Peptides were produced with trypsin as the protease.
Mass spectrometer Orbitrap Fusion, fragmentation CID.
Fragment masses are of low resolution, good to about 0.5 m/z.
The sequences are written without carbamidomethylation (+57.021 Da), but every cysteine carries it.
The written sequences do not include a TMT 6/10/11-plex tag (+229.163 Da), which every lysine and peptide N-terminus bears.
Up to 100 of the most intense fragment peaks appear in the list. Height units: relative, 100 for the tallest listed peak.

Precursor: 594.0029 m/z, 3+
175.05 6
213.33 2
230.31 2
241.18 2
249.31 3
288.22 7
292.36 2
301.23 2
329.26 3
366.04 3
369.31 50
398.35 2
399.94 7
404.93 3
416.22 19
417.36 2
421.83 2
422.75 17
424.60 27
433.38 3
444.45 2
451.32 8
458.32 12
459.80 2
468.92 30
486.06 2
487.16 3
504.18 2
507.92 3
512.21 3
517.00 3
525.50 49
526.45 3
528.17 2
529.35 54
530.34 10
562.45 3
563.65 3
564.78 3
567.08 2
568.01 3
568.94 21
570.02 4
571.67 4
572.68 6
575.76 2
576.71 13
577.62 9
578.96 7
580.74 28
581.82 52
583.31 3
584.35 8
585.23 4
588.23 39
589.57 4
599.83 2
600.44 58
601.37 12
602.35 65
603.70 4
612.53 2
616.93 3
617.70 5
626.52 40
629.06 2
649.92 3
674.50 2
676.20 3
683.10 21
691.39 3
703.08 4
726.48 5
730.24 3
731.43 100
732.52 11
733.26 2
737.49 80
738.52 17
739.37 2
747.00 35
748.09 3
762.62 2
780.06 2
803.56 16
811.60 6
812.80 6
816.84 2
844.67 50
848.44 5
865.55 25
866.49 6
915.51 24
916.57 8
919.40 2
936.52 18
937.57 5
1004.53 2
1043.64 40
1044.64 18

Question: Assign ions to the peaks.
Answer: {"y2": 288.22, "b1": 329.26, "y6(2+)": 369.31, "y3": 416.22, "y3 iso1": 417.36, "b6(2+)": 422.75, "y7(2+)": 433.38, "b7(2+)": 458.32, "y8(2+)": 468.92, "y9(2+)": 525.50, "y4": 529.35, "y4 iso1": 530.34, "b9-18(2+)": 581.82, "b4-18": 584.35, "b4-18 iso1": 585.23, "p-18(3+)": 588.23, "y5": 600.44, "y5 iso1": 601.37, "b4": 602.35, "b10(2+)": 626.52, "b11(2+)": 683.10, "y13(2+)": 726.48, "b5": 731.43, "b5 iso1": 732.52, "y6": 737.49, "y6 iso1": 738.52, "b12(2+)": 747.00, "b13(2+)": 803.56, "y7": 865.55, "y7 iso1": 866.49, "b7": 915.51, "b7 iso1": 916.57, "y8": 936.52, "y8 iso1": 937.57, "b8": 1043.64, "b8 iso1": 1044.64}

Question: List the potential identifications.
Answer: VASDEIAQHALQLR
Chance of being right: 99%

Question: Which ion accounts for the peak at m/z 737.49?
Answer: The peak at m/z 737.49 is the ion y6, which here means the last 6 residues (HALQLR), charge 1+.